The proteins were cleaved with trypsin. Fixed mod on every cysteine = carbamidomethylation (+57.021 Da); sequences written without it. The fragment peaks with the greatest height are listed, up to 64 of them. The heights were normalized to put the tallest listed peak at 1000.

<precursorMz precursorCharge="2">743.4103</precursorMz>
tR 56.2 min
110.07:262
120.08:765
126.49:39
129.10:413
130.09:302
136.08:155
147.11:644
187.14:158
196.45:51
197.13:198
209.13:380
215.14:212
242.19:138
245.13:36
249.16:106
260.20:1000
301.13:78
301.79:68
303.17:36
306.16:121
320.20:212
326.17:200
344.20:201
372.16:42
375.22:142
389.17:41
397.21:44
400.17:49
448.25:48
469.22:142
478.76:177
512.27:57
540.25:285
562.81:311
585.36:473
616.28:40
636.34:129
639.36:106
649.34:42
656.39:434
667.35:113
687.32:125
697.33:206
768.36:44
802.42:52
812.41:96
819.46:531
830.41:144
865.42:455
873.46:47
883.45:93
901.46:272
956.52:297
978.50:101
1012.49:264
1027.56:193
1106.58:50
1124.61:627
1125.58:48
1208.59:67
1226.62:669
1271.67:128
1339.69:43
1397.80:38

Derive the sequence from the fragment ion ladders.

The neutral mass of the precursor (m/z 743.4103, 2+) is 1484.806 Da.

y-ion series, C-terminus onward, starting at 19.018 (water plus a proton):
y1 147.11: +128.09 = K
y2 260.20: +113.09 = L/I
y3 375.22: +115.02 = D
y5 585.36: +210.14 = a gap that could be L/I + P
y6 656.39: +71.03 = A
y7 819.46: +163.07 = Y
y8 956.52: +137.06 = H
y9 1027.56: +71.04 = A
y10 1124.61: +97.05 = P
y11 1271.67: +147.06 = F
Remainder from the last y ion to MH+: 214.14 = a gap that could be L/I + T

b series read N-terminus first; origin at a proton (1.007):
b2 215.14: +214.13 = a gap that could be L/I + T
b 667.35: +452.21 = a stretch that the mass alone does not identify
b 830.41: +163.06 = Y
b 901.46: +71.05 = A
b 1226.62: +325.16 = a stretch that the mass alone does not identify
b 1339.69: +113.07 = L/I
The last b ion falls 128.11 short of MH+ minus water, which corresponds to K

These steps get as far as (214.13 Da)FPAHYA(210.14 Da)DLK, leaving the gaps open. I and L are not distinguished.

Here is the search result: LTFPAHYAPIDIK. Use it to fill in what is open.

LT accounts for the 214.13 gap (calc. 214.132).
PI accounts for the 210.14 gap (calc. 210.137).
Peptide mass: 1484.803 Da (calculated).

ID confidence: 99%
Matched peaks: 147.11 y1 +K, 260.20 y2 +I, 375.22 y3 +D, 585.36 y5 +PI, 656.39 y6 +A, 819.46 y7 +Y, 956.52 y8 +H, 478.76 y8++, 1027.56 y9 +A, 1124.61 y10 +P, 562.81 y10++, 1271.67 y11 +F, 636.34 y11++, 215.14 b2 +LT, 667.35 b6, 830.41 b7 +Y, 901.46 b8 +A, 1226.62 b11 +PID, 1339.69 b12 +I, 129.10 y1-H2O, 130.09 y1-NH3, 242.19 y2-H2O, 197.13 b2-H2O, 344.20 b3-H2O, 812.41 b7-H2O, 883.45 b8-H2O, 1208.59 b11-H2O, 187.14 a2, 639.36 a6, 802.42 a7, 873.46 a8, 245.13 internal-FP, 301.13 internal-HY, 306.16 internal-PAH, 326.17 internal-PID, 372.16 internal-AHY, 397.21 internal-APID, 469.22 internal-PAHY, 540.25 internal-PAHYA, 110.07 H immonium, 120.08 F immonium, 136.08 Y immonium